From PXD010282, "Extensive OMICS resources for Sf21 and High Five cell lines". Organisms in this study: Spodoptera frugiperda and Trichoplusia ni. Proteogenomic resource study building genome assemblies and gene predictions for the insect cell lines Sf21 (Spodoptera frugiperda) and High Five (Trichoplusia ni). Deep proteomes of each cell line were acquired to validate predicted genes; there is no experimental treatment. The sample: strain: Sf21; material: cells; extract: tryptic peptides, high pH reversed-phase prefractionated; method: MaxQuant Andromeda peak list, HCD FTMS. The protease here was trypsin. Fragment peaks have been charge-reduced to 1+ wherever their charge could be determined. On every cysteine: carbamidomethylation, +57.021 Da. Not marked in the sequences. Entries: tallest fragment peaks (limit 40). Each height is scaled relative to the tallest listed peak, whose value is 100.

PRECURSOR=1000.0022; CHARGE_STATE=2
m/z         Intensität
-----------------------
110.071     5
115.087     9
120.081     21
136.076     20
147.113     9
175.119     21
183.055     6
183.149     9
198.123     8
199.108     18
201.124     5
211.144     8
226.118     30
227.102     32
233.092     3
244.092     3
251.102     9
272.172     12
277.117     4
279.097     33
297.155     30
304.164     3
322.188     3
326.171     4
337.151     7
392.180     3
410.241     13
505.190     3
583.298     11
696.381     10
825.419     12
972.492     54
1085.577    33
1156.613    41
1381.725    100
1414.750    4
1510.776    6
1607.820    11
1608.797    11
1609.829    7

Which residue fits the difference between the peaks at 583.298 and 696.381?
Between the peaks lies a gap of 113.083, matching leucine or isoleucine (L/I), for which the residue mass is 113.084.

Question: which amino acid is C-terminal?
R, arginine.

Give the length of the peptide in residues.
The peptide is 16 residues long.

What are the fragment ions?
175.119 = y1, 322.188 = y2, 583.298 = y4, 696.381 = y5, 825.419 = y6, 972.492 = y7, 1085.577 = y8, 1156.613 = y9, 1381.725 = y11, 1510.776 = y12, 1607.820 = y13, 279.097 = b2, 392.180 = b3, 251.102 = a2, 183.149 = int. LP-CO, 198.123 = int. PQ-CO, 199.108 = int. PE-CO, 211.144 = int. LP, 226.118 = int. PQ, 227.102 = int. PE, 277.117 = int. FE, 297.155 = int. PQA, 326.171 = int. DLP, 410.241 = int. PQAI, 120.081 = immonium F, 136.076 = immonium Y

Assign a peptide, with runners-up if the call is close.
  YDLPEPQAIFEINFFR (99%)